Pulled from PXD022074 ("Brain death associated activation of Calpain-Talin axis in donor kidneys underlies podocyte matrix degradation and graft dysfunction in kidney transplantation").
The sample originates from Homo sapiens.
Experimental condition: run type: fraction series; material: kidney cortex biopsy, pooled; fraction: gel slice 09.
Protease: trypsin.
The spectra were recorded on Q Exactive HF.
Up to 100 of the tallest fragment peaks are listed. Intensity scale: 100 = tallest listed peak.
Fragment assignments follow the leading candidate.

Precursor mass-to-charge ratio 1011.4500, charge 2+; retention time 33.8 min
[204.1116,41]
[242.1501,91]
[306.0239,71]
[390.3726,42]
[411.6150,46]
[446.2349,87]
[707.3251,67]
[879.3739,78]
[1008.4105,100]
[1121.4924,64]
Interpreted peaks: y(4) 446.2349 | y(7) 707.3251 | y(9) 879.3739 | y(10) 1008.4105 | y(11) 1121.4924 | b(2) 242.1501
Call: IQEDATENIEGDSSSPSSR (high, 90%)
Error: +1.6 ppm
Explained intensity: 71%
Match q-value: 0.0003
From protein: V-type proton ATPase 116 kDa subunit a 4 (ATP6V0A4, Q9HBG4)
Residues: 676-694
Species: Homo sapiens
Observed mass: 2020.885 Da
Stretches of unproven order: I1-Q2, E3-N8, G11-D12, P16-R19